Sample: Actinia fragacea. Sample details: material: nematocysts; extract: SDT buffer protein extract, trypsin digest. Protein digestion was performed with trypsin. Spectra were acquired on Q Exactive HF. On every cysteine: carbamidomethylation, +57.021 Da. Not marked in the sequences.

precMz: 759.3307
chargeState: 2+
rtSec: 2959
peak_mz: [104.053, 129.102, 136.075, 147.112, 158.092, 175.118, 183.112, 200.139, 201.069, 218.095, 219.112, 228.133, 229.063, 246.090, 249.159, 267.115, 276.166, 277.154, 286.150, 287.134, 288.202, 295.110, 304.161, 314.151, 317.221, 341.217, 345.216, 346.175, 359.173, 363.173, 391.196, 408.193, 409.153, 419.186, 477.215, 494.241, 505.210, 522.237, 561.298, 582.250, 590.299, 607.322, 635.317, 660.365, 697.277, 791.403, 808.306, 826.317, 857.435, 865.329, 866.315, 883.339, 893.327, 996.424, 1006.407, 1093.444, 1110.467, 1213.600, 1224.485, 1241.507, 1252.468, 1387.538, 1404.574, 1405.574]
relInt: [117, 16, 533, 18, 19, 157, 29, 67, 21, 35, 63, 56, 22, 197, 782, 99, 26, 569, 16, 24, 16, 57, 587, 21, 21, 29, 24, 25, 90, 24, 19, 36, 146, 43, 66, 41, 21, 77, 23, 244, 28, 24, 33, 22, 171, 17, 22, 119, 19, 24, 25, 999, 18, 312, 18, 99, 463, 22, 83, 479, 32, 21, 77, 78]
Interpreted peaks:
  883.34 y7
  249.16 a2
  304.16 y2
  277.15 b2
  136.08 immonium Y
  1241.51 y10
  1110.47 y9
  996.42 y8
  582.25 y4
  246.09 internal MN
  697.28 y5
  175.12 y1
  409.15 internal YMN
  826.32 y6
  104.05 immonium M
  1093.44 y9-NH3
  267.12 internal YM-CO
  359.17 internal MNL
  1224.49 y10-NH3
  1405.57 y11 iso1
  1404.57 y11
  522.24 b4
  200.14 internal NL-CO
  295.11 internal YM
  228.13 internal NL
  419.19 y3
  494.24 a4
  408.19 b3
  218.10 internal MN-CO
  635.32 b5
  866.32 y7-NH3
  607.32 a5
  287.13 y2-NH3
  865.33 y7-H2O
  808.31 y6-H2O
  505.21 b4-NH3
  1387.54 y11-NH3
  158.09 y1-NH3
  286.15 y2-H2O
Sequences that fit:
1. IYMNLGEDYDER	near certain
Molecular formula: C65H96N16O24S
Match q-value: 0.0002
Precursor neutral mass: 1516.647 Da